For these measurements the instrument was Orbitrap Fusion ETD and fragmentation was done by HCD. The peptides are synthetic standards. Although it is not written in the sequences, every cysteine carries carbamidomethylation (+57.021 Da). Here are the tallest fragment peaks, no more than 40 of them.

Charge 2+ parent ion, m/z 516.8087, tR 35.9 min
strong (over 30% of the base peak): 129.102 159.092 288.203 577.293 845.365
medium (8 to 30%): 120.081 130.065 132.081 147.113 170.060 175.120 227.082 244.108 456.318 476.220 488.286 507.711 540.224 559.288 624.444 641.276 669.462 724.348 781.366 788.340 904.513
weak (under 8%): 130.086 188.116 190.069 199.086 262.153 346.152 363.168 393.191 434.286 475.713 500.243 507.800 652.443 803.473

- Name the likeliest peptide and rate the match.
  KTLLMDALK
ID confidence: 0.98

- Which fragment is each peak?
  147.113 is y1+ | 577.293 is y5+ | 803.473 is y7+ | 904.513 is y8+ | 456.318 is b4+ | 129.102 is y1-H2O+ | 130.086 is y1-NH3+ | 559.288 is y5-H2O+ | 507.800 is parent-H2O++

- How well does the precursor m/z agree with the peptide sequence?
  The m/z calculates to 516.8097, so the error is -2.0 ppm.

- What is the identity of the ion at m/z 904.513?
  That's y8+ at m/z 904.513, in other words the last 8 residues (TLLMDALK), charge 1+.

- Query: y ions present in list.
  y1, y5, y7 and y8.